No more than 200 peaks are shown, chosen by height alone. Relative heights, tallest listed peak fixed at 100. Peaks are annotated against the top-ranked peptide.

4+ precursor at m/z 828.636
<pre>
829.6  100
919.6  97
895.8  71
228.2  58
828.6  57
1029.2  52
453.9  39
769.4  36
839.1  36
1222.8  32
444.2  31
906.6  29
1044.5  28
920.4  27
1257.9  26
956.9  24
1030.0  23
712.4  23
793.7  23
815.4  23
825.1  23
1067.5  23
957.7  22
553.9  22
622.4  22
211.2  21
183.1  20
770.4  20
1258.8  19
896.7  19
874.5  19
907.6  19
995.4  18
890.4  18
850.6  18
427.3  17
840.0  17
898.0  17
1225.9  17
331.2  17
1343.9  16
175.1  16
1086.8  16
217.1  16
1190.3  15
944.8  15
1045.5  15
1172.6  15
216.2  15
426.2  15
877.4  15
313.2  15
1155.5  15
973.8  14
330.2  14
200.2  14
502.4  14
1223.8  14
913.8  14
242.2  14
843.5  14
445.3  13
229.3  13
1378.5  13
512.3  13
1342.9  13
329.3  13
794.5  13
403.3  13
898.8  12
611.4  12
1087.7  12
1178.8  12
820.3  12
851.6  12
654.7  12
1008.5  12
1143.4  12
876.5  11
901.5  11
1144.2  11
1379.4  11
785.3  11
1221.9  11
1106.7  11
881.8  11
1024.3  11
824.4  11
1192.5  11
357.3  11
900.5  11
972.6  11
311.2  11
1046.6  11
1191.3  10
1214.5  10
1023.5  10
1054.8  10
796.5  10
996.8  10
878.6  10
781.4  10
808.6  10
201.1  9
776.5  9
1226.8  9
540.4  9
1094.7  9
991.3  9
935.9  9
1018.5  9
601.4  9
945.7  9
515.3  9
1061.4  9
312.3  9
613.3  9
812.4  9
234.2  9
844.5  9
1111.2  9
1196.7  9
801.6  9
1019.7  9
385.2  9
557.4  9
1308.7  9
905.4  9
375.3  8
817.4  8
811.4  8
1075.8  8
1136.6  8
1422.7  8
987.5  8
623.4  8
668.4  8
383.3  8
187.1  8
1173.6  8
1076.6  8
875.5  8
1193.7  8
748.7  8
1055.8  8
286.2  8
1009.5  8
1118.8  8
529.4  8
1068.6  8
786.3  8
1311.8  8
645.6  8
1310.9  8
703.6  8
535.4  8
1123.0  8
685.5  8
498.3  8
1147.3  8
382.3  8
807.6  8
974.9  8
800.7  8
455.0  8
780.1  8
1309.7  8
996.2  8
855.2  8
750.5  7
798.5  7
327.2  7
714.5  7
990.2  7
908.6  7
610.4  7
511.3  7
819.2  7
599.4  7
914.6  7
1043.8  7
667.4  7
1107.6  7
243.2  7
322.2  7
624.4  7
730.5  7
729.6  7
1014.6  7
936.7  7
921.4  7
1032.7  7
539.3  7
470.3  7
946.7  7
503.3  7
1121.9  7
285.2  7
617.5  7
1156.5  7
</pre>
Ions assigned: 175.1 is y1 +R, 322.2 is y2 +F, 535.4 is y4 +NV, 622.4 is y5 +S, 769.4 is y6 +F, 906.6 is y7 +H, 453.9 is y7++, 1019.7 is y8 +L, 1106.7 is y9 +S, 1308.7 is y11 +SD, 1422.7 is y12 +N, 1086.8 is y18++, 1178.8 is y20++ +AI, 839.1 is y22+++ +AS, 895.8 is y24+++ +GL, 919.6 is y25+++ +A, 1029.2 is y28+++ +TDI, 228.2 is b2 +LN, 329.3 is b3 +T, 444.2 is b4 +D, 557.4 is b5 +I, 798.5 is b8 +AGL, 1147.3 is b22++, 311.2 is b3-H2O, 427.3 is b4-NH3, 539.3 is b5-H2O, 610.4 is b6-H2O, 667.4 is b7-H2O, 668.4 is b7-NH3, 211.2 is b2-NH3 or y3++, 611.4 is b6-NH3 or y10++, 623.4 is y5 isotope, 770.4 is y6 isotope, 907.6 is y7 isotope, 1107.6 is y9 isotope, 1309.7 is y11 isotope
Assignment: LNTDIAGLASAIDM[Oxidation]STNYNSDSLHFSNVFR + a sodium ion in place of a proton (+21.982 Da) (site open) (prob. 0.90)

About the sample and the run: The sample: material: plasma extracellular vesicles. Digested with trypsin. The fragmentation method was HCD, and the measurements were made on Orbitrap Fusion Lumos. Fragment m/z values are accurate only to about 0.5.